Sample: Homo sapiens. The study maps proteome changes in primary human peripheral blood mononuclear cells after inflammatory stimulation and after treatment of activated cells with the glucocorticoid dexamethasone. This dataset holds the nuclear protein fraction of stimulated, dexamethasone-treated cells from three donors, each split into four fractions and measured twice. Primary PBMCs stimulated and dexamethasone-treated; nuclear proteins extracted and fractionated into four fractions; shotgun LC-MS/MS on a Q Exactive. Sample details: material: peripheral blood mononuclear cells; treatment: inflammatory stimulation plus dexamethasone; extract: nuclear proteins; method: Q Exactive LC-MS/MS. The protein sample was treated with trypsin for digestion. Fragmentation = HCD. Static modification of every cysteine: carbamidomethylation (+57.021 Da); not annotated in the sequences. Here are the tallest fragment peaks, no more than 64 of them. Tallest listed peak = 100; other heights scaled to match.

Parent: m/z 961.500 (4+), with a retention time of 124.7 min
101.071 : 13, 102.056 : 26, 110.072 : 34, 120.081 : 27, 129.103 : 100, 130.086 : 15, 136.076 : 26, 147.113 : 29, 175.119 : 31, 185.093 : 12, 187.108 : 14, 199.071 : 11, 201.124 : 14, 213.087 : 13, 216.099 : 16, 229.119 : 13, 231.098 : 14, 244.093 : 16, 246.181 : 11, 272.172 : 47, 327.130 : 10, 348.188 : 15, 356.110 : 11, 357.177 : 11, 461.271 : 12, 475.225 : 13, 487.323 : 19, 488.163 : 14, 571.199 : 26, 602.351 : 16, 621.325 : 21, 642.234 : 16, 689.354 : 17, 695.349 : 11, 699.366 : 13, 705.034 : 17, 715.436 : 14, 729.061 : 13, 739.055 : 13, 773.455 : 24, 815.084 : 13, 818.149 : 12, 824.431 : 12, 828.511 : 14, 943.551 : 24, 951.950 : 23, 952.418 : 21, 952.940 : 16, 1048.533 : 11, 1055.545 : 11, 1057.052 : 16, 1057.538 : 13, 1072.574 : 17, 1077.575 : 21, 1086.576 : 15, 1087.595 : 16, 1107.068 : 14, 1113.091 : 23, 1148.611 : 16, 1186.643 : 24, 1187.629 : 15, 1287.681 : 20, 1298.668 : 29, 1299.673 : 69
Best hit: KATKKTDKPRQ(deam)EDKDDLDVTELTNEDLLDQLVK
Certainty: medium
Competing matches: KATKKTDKPRQEDKDDLDVTELTNEDLLDQLVK isolated at M+1 - very low
Taxon: Homo sapiens
Measured neutral mass: 3841.971 Da
Assignments (first sequence): immonium Q at 101.071 | immonium E at 102.056 | y1-H2O+ at 129.103 | y1-NH3+ at 130.086 | y1+ at 147.113 | y2+ at 246.181 | internal-LDQ at 357.177 | y4+ at 487.323 | y5+ at 602.351 | y6+ at 715.436 | b7+ at 773.455 | b21+++ at 815.084 | y7+ at 828.511 | y8+ at 943.551 | b18-H2O++ at 1048.533 | b18++ at 1057.538 | y9+ at 1072.574 | b19++ at 1107.068 | y10+ at 1186.643 | y11+ at 1287.681